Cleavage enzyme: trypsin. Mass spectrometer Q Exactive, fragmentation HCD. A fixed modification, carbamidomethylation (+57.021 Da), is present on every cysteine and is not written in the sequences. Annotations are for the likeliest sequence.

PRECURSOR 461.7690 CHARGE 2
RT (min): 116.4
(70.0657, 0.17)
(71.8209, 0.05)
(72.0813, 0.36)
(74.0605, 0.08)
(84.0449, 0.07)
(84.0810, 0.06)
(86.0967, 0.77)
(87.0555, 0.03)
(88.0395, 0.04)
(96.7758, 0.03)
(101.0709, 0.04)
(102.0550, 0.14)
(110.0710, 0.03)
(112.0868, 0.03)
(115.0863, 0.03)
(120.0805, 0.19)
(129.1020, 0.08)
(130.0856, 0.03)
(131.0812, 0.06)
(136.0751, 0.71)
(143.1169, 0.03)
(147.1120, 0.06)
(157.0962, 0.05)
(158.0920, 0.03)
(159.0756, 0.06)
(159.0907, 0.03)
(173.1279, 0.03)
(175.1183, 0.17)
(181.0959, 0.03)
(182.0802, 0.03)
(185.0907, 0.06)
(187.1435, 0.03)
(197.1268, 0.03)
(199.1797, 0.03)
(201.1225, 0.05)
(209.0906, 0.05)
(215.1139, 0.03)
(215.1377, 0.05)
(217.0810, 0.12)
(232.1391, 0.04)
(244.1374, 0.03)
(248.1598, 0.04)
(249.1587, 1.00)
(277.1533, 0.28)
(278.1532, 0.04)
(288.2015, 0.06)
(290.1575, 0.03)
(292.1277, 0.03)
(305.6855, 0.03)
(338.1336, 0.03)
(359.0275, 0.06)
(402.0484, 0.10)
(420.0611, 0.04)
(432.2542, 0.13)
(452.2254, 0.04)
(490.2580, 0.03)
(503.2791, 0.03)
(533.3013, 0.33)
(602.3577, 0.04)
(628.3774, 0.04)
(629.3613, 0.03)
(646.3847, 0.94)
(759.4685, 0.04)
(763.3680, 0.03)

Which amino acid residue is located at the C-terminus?
R (arginine).

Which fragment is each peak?
175.12 (y1), 232.14 (y2), 432.25 (y4), 533.30 (y5), 646.38 (y6), 759.47 (y7), 277.15 (b2), 158.09 (y1-NH3), 215.11 (y2-NH3), 628.38 (y6-H2O), 629.36 (y6-NH3), 249.16 (a2), 129.10 (VG-CO internal), 157.10 (VG internal), 173.13 (TV-CO internal), 187.14 (LT-CO internal), 197.13 (LT-H2O internal), 201.12 (TV internal), 215.14 (LT internal), 72.08 (imm V), 74.06 (imm T), 86.10 (imm L/I), 112.09 (imm R-NH3), 136.08 (imm Y)

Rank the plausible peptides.
YILTTVGR
How sure: very high
Close rivals: none close

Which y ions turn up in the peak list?
y1, y2, y4, y5, y6 and y7.

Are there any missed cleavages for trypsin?
None present.